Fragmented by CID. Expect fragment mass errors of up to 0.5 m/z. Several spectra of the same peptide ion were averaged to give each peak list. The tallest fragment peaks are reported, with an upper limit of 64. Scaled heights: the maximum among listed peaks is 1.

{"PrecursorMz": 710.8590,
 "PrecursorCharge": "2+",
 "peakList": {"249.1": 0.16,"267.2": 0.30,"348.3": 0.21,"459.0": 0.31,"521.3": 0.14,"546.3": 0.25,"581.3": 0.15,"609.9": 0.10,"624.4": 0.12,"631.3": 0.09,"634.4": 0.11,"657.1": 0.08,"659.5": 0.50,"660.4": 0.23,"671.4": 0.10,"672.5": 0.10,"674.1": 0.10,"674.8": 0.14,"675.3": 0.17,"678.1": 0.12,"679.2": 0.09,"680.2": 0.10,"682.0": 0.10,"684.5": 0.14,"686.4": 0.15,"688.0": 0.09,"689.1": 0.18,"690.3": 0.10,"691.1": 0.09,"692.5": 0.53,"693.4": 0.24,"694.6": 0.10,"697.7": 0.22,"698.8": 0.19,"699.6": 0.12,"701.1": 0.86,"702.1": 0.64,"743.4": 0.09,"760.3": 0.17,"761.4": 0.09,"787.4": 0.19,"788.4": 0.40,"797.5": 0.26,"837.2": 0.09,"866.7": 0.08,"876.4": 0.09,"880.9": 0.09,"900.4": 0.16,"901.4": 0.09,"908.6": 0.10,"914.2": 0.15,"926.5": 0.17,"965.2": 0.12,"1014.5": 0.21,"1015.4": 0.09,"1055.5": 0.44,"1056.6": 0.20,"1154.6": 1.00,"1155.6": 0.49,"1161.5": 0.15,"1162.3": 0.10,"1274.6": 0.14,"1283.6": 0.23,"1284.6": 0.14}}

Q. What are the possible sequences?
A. HEVEEYINFIK
Match confidence: firm

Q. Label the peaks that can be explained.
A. y4 = 521.3, y5 = 634.4, y6 = 797.5, y7 = 926.5, y8 = 1055.5, y9 = 1154.6, y10 = 1283.6, b2 = 267.2, b5 = 624.4, b6 = 787.4, b7 = 900.4, b8 = 1014.5, b9 = 1161.5, b10 = 1274.6, b2-H2O = 249.1, b7 isotope = 901.4, b8 isotope = 1015.4, y8 isotope = 1056.6, y9 isotope = 1155.6, b9 isotope = 1162.3, y10 isotope = 1284.6